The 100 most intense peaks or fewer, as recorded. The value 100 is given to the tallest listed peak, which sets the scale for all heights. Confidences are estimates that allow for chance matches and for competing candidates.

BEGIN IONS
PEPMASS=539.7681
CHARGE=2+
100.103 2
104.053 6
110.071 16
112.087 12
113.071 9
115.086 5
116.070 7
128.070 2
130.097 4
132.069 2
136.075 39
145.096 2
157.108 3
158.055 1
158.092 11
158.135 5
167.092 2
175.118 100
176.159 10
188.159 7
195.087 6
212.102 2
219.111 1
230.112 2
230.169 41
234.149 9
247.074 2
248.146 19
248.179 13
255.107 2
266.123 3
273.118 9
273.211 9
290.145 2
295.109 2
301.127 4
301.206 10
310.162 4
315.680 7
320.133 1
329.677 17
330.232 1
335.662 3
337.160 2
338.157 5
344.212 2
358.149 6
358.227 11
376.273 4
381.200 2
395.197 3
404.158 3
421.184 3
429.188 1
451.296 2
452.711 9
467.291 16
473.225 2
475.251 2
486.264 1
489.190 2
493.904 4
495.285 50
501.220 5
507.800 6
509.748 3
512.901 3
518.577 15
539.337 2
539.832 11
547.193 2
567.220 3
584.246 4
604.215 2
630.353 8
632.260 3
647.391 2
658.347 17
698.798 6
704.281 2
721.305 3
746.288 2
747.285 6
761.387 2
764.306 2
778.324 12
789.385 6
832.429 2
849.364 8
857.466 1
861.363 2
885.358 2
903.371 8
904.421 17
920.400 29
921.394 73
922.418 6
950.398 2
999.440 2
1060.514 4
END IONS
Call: (+229.16)-AGHYMDR, probability 0.99
Chemical formula: C43[13C]4H72N13[15N]O13S
Calculated monoisotopic mass: 1077.5229 Da
Measured neutral mass: 1077.522 Da
Order taken from the database: none
Peak identities:
104.053 → imm M
110.071 → imm H
112.087 → imm R-17
136.075 → imm Y
157.108 → y1-18
158.092 → y1-17
167.092 → internal GH-28
175.118 → y1
195.087 → internal GH
230.169 → whole tag
247.074 → internal MD
273.118 → y2-17
273.211 → a1
290.145 → y2
295.109 → internal YM
301.127 → internal HY
301.206 → b1
329.677 → b4^2
330.232 → a2
358.149 → internal GHY
358.227 → b2
395.197 → b5^2
404.158 → y3-17
421.184 → y3
452.711 → b6^2
467.291 → a3
489.190 → internal GHYM
495.285 → b3
547.193 → internal HYMD
567.220 → y4-17
584.246 → y4
630.353 → a4
658.347 → b4
704.281 → y5-17
721.305 → y5
778.324 → y6
789.385 → b5
904.421 → b6

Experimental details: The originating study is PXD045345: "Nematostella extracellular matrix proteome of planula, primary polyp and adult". This one is from Nematostella vectensis. Sample conditions: material: decellularized mesoglea (extracellular matrix). Digestion enzyme: trypsin. The instrument was Q Exactive.